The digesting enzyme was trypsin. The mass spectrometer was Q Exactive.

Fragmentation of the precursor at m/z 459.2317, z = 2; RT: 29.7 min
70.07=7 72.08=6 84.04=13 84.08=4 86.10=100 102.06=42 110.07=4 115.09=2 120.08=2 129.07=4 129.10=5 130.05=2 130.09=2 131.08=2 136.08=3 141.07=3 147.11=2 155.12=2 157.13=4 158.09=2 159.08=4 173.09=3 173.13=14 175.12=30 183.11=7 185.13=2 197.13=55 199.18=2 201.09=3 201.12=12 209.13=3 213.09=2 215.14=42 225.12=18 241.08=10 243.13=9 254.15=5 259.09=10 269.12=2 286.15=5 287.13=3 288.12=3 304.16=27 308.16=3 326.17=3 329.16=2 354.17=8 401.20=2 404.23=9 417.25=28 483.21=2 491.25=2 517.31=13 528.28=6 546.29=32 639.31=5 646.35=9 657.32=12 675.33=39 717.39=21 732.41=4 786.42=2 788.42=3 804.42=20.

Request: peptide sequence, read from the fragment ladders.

Precursor record: m/z 459.2317 | charge 2+ | neutral mass 916.449 Da.

y ladder from the C-terminus, baseline water + proton = 19.018:
y1 175.12: +156.10 = R
y2 304.16: +129.04 = E
y3 417.25: +113.09 = L/I
y4 546.29: +129.04 = E
y5 675.33: +129.04 = E
y6 788.42: +113.09 = L/I
Last y -> MH+ (whole peptide): 129.04 = E

The peptide in the match is ELEEIER, at 916.450 Da by calculation. The steps do not tell L from I, so the letters chosen there are not shown by the ladders.

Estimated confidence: 90%
Other candidates: ELEELER (5%)
Ion assignments, taking the likeliest candidate:
m/z 86.10: L/I immonium
m/z 215.14: a2
m/z 102.06: a1
m/z 675.33: y5
m/z 546.29: y4
m/z 175.12: y1
m/z 417.25: y3
m/z 304.16: y2
m/z 225.12: b2-H2O
m/z 84.04: E-H2O immonium
m/z 657.32: y5-H2O
m/z 259.09: internal EE
m/z 241.08: internal EE-H2O
m/z 243.13: b2
m/z 354.17: b3-H2O
m/z 528.28: y4-H2O
m/z 286.15: y2-H2O
m/z 287.13: y2-NH3
m/z 788.42: y6
m/z 329.16: y5-H2O++
m/z 483.21: b4-H2O
m/z 158.09: y1-NH3
Looks chimeric with: LSAELTQR (2+), giving b2 201.12, b4 401.20, y3 404.23, y4 517.31, y5 646.35, y6 717.39, y7 804.42